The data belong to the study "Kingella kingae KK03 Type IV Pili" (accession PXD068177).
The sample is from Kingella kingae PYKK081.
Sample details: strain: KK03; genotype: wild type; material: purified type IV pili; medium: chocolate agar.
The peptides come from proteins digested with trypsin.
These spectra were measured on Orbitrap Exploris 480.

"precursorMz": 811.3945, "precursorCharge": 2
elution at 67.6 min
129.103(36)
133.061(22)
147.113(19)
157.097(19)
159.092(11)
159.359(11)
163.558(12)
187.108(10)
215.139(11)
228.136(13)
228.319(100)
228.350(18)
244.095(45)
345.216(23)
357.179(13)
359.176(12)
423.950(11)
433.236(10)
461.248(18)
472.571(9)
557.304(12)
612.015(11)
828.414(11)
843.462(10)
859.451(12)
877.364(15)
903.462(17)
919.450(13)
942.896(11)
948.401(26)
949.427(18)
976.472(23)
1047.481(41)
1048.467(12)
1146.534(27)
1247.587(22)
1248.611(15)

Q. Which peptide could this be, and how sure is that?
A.
- VGAFTVVADDADTANR (confidence 99%)

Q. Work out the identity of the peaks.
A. 129.10 -> a2, 157.10 -> b2, 228.14 -> b3, 461.25 -> y4, 557.30 -> b6-H2O, 877.36 -> y8, 948.40 -> y9, 1047.48 -> y10, 1146.53 -> y11, 1247.59 -> y12

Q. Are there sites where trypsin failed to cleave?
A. No, none.

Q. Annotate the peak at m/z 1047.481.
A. m/z 1047.481 corresponds to y10, i.e. the last 10 residues (VADDADTANR), charge 1+.